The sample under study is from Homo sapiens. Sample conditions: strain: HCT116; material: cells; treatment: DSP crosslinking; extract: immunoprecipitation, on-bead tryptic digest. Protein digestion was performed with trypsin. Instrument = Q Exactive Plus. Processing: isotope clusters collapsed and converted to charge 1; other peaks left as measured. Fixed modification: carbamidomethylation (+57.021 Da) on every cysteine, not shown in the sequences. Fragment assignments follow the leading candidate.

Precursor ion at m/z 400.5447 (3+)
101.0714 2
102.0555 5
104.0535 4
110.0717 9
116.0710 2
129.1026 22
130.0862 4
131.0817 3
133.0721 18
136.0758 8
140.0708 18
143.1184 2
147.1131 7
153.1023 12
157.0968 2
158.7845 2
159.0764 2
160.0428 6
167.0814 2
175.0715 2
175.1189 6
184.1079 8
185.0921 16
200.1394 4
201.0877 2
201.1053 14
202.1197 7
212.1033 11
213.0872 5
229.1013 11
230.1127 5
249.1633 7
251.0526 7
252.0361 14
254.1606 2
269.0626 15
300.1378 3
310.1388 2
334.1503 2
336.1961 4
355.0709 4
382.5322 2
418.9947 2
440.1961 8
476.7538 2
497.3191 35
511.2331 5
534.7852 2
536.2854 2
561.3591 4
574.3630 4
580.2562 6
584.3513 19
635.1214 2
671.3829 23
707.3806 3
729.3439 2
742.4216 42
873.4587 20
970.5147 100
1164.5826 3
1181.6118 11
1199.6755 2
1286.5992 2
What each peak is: a_1 at 101.07, immonium M at 104.05, y_1-H2O at 129.10, y_1-NH3 at 130.09, int. AS-CO at 131.08, y_1 at 147.11, int. SP-CO at 157.10, int. AS at 159.08, int. SP-H2O at 167.08, int. SS at 175.07, int. SP at 185.09, int. PM-CO at 201.11, a_2 at 202.12, b_2-H2O at 212.10, b_2-NH3 at 213.09, int. PM at 229.10, b_2 at 230.11, y_4^2 at 249.16, int. PR at 254.16, int. PMA at 300.14, b_3-NH3 at 310.14, y_6^2 at 336.20, b_4-H2O at 440.20, y_9-H2O^2 at 476.75, y_4 at 497.32, b_5-H2O at 511.23, y_10^2 at 536.29, y_5 at 584.35, y_6 at 671.38, y_7 at 742.42, y_8 at 873.46, y_9 at 970.51
First choice: QTPMASSPRPK, probability 99%
Modifications: none
Calculated mass: 1198.6128 Da
Mass error: -0.5 ppm
Matched intensity: 68%
Bonds covered: 8 of 10
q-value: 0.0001
Protein match: Heterochromatin protein 1-binding protein 3 (HP1BP3, Q5SSJ5)
Location: 150-160
Taxon: Homo sapiens